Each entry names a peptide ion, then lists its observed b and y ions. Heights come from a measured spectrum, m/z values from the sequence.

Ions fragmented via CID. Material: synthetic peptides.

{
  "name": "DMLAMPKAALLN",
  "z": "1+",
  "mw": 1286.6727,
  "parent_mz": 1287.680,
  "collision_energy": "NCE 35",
  "ions": [[1172.653,49,"y(11)"],[1155.626,100,"b(11)"],[1042.542,55,"b(10)"],[1041.613,8,"y(10)"],[929.458,51,"b(9)"],[928.528,14,"y(9)"],[858.421,45,"b(8)"],[857.491,20,"y(8)"],[787.384,4,"b(7)"],[726.451,88,"y(7)"],[659.289,2,"b(6)"],[629.398,2,"y(6)"],[562.236,12,"b(5)"],[431.196,8,"b(4)"]]
}

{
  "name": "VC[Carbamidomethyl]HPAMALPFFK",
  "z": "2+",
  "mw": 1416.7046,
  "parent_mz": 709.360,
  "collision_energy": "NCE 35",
  "ions": [[1271.606,4,"b(11)"],[1158.613,18,"y(10)"],[1124.538,3,"b(10)"],[1021.554,100,"y(9)"],[924.501,11,"y(8)"],[880.417,17,"b(8)"],[853.464,7,"y(7)"],[767.333,5,"b(7)"],[722.424,5,"y(6)"],[696.296,4,"b(6)"],[659.825,11,"y(11)^2+"],[651.386,6,"y(5)"],[636.307,2,"b(11)^2+"],[579.810,56,"y(10)^2+"],[565.255,4,"b(5)"],[538.302,23,"y(4)"],[511.281,6,"y(9)^2+"],[441.250,1,"y(3)"],[397.165,27,"b(3)"],[294.181,2,"y(2)"],[260.106,3,"b(2)"]]
}

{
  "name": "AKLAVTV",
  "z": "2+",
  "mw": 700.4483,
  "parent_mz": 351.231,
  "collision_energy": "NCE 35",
  "ions": [[630.419,2,"y(6)"],[584.377,100,"b(6)"],[502.324,62,"y(5)"],[483.329,86,"b(5)"],[389.239,6,"y(4)"],[384.261,54,"b(4)"],[318.202,45,"y(3)"],[313.223,7,"b(3)"],[292.692,12,"b(6)^2+"],[219.134,73,"y(2)"],[200.139,38,"b(2)"],[118.086,24,"y(1)"]]
}

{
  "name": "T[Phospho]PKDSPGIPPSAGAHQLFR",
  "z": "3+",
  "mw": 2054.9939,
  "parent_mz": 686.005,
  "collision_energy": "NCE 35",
  "ions": [[1180.622,3,"y(11)"],[1083.569,4,"y(10)"],[941.448,2,"b(18)^2+"],[899.485,1,"y(8)"],[889.471,1,"y(17)^2+"],[876.386,16,"b(8)"],[828.448,3,"y(7)"],[825.423,5,"y(16)^2+"],[771.426,1,"y(6)"],[767.910,4,"y(15)^2+"],[763.302,3,"b(7)"],[724.394,2,"y(14)^2+"],[700.389,2,"y(5)"],[675.867,1,"y(13)^2+"],[647.357,11,"y(12)^2+"],[614.784,3,"b(12)^2+"],[609.228,1,"b(5)"],[590.815,100,"y(11)^2+"],[563.330,2,"y(4)"],[542.288,2,"y(10)^2+"],[493.762,2,"y(9)^2+"],[487.223,2,"b(9)^2+"],[450.246,1,"y(8)^2+"],[438.697,2,"b(8)^2+"]]
}

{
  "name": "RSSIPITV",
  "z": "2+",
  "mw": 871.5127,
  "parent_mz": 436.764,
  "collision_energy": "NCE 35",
  "ions": [[755.441,43,"b(7)"],[654.393,81,"b(6)"],[444.257,40,"b(4)"],[429.271,44,"y(4)"],[378.224,100,"b(7)^2+"],[331.172,2,"b(3)"],[327.700,2,"b(6)^2+"],[219.134,47,"y(2)"]]
}

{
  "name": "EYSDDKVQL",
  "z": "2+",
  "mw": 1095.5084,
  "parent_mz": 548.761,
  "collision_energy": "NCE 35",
  "ions": [[967.473,1,"y(8)"],[965.421,49,"b(8)"],[837.362,60,"b(7)"],[804.410,6,"y(7)"],[738.294,18,"b(6)"],[717.378,1,"y(6)"],[610.199,2,"b(5)"],[602.351,3,"y(5)"],[495.172,2,"b(4)"],[487.324,4,"y(4)"],[484.240,26,"y(8)^2+"],[483.214,100,"b(8)^2+"],[419.185,32,"b(7)^2+"],[402.709,5,"y(7)^2+"],[380.145,3,"b(3)"],[359.229,8,"y(3)"],[293.113,2,"b(2)"],[260.160,21,"y(2)"],[244.166,2,"y(4)^2+"]]
}